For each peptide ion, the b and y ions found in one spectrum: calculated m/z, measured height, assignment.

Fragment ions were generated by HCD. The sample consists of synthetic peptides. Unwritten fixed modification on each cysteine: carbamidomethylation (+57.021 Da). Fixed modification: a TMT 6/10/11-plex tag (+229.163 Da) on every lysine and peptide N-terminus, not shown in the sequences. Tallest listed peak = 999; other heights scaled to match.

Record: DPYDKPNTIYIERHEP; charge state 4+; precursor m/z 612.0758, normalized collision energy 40
116.071;170 [y1],
345.197;360 [b1],
382.172;20 [y3],
442.250;100 [b2],
472.235;20 [y7++],
538.273;60 [y4],
539.303;999 [b5++],
605.313;50 [b3],
644.851;290 [b7++],
667.316;80 [y5],
688.710;70 [b13+++],
695.374;250 [b8++],
720.340;290 [b4],
734.397;30 [b14+++],
751.916;80 [b9++],
780.400;120 [y6],
833.448;50 [b10++],
943.463;360 [y7],
954.511;20 [b12++],
1002.523;10 [y14++],
1056.547;30 [y8],
1271.638;20 [y10]

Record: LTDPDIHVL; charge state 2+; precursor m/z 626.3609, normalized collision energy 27
231.170;20 [y2],
343.254;10 [b1],
368.229;120 [y3],
481.313;130 [y4],
511.279;999 [b7++],
559.329;350 [b3],
560.814;509 [b8++],
693.393;120 [y6],
771.409;230 [b5],
884.493;230 [b6],
1021.552;10 [b7]

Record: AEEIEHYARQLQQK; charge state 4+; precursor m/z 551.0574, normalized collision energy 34
376.276;138 [y1],
430.250;69 [b2],
467.604;379 [y9+++],
469.743;310 [b6++],
486.251;34 [b10+++],
504.334;172 [y2],
510.618;34 [y10+++],
515.322;69 [y6++],
523.946;34 [b11+++],
548.312;69 [y11+++],
550.841;930 [y7++],
559.292;448 [b3],
566.632;69 [b12+++],
632.372;999 [y8++],
672.377;207 [b4],
700.902;413 [y9++],
765.423;103 [y10++],
801.419;344 [b5]

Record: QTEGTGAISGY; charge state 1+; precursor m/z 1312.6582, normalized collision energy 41
182.081;40 [y1],
358.229;999 [b1],
459.276;360 [b2],
588.319;490 [b3],
645.341;320 [b4],
746.388;320 [b5],
803.410;629 [b6],
874.447;220 [b7]

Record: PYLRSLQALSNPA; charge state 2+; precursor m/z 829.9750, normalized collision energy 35
187.108;999 [y2],
301.151;80 [y3],
480.297;20 [b6++],
490.286;50 [b2],
544.327;190 [b7++],
579.845;330 [b8++],
603.370;40 [b3],
636.387;410 [b9++],
679.903;410 [b10++],
736.925;789 [b11++],
759.471;30 [b4],
785.451;70 [b12++],
813.446;30 [y8],
846.503;30 [b5],
959.588;30 [b6],
1087.646;60 [b7],
1158.683;110 [b8],
1271.767;70 [b9],
1332.727;40 [y12],
1358.799;90 [b10],
1472.842;230 [b11]

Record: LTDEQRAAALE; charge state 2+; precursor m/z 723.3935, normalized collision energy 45
148.060;160 [y1],
261.145;160 [y2],
343.254;500 [b1],
444.302;210 [b2],
486.769;120 [b6++],
559.329;999 [b3],
630.357;130 [y6],
688.371;579 [b4],
758.416;360 [y7],
816.430;260 [b5],
887.458;320 [y8],
1002.485;100 [y9],
1103.533;80 [y10]

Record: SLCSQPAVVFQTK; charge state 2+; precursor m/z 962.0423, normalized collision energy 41
317.202;999 [b1],
376.276;859 [y1],
430.286;569 [b2],
477.323;599 [y2],
590.317;669 [b3],
605.382;310 [y3],
677.349;480 [b4],
752.450;420 [y4],
805.408;799 [b5],
851.519;220 [y5],
902.460;80 [b6],
950.587;60 [y6],
973.497;340 [b7],
1021.624;30 [y7],
1072.566;140 [b8],
1118.677;170 [y8],
1171.634;60 [b9]

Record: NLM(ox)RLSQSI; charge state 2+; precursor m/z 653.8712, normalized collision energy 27
219.134;375 [y2],
344.213;375 [b1],
347.193;125 [y3],
380.720;250 [b4++],
437.263;250 [b5++],
457.297;125 [b2],
480.779;125 [b6++],
544.808;749 [b7++],
588.324;999 [b8++]

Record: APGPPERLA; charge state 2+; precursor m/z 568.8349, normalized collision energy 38
203.139;50 [y2],
301.207;979 [b1],
341.698;60 [y6++],
359.240;180 [y3],
398.260;30 [b2],
418.735;60 [y8++],
455.282;509 [b3],
467.769;350 [b7++],
524.311;50 [b8++],
552.334;60 [b4],
585.336;60 [y5],
682.388;90 [y6],
739.410;110 [y7],
778.430;130 [b6],
836.462;999 [y8]

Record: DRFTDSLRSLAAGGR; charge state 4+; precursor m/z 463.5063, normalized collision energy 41
175.119;410 [y1],
216.122;20 [y5++],
232.140;60 [y2],
251.153;290 [b2++],
289.162;440 [y3],
316.180;10 [y7++],
324.687;20 [b3++],
345.197;310 [b1],
360.199;809 [y4],
375.211;60 [b4++],
394.230;40 [y8++],
407.558;170 [b8+++],
431.236;999 [y5],
432.724;869 [b5++],
436.568;80 [b9+++],
450.772;80 [y9++],
474.263;50 [b10+++],
476.240;440 [b6++],
494.288;859 [y10++],
497.942;100 [b11+++],
501.298;20 [b2],
502.943;130 [y14+++],
521.621;40 [b12+++],
532.782;170 [b7++],
540.628;100 [b13+++],
544.320;270 [y6],
551.802;330 [y11++],
559.635;80 [b14+++],
602.326;719 [y12++],
610.833;30 [b8++],
631.352;599 [y7],
654.349;40 [b9++],
675.860;140 [y13++],
710.891;20 [b10++],
746.409;30 [b11++],
864.441;30 [b5],
951.473;20 [b6]

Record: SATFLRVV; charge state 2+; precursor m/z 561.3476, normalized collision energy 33
118.086;30 [y1],
217.155;140 [y2],
317.202;120 [b1],
373.256;30 [y3],
388.239;100 [b2],
453.274;999 [b6++],
486.340;30 [y4],
489.287;190 [b3],
502.808;230 [b7++],
633.408;40 [y5],
636.355;440 [b4],
734.456;70 [y6],
749.440;140 [b5],
805.493;110 [y7]